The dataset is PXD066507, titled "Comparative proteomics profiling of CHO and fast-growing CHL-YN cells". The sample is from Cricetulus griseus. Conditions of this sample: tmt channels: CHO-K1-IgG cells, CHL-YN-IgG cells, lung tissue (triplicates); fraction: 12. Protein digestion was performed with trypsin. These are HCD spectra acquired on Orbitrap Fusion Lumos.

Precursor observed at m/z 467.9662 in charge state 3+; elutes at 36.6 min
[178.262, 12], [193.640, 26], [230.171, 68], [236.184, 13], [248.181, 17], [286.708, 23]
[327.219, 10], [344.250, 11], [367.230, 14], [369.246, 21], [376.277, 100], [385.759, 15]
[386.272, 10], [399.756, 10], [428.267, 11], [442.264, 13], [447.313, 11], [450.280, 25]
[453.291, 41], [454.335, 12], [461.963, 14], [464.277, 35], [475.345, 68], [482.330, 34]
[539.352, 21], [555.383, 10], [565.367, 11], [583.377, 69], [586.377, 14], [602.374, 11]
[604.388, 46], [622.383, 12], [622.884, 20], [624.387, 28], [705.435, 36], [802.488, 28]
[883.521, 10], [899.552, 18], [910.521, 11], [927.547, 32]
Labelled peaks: b1^2 (193.640); intact tag (230.171); y1 (376.277); b1 (386.272); b5^2 (399.756); precursor-H2O^3 (461.963); b6^2 (464.277); y2 (475.345); b2-NH3 (482.330); b3-NH3 (583.377); y3-H2O (586.377); y3 (604.388); y4 (705.435); y5 (802.488); a6 (899.552); b6-NH3 (910.521); b6 (927.547)
Putative IDs:
- [TMT6plex]-RLTPTEVK[TMT6plex], almost certain
Formula: C57[13C]8H114N14[15N]2O17; Precursor mass error: +0.8 ppm; Intensity explained: 63%; Protein match: Proteasome subunit alpha type-2 (Psma2, A0A8C2N0W5); Residues the ladder does not order: L2-T3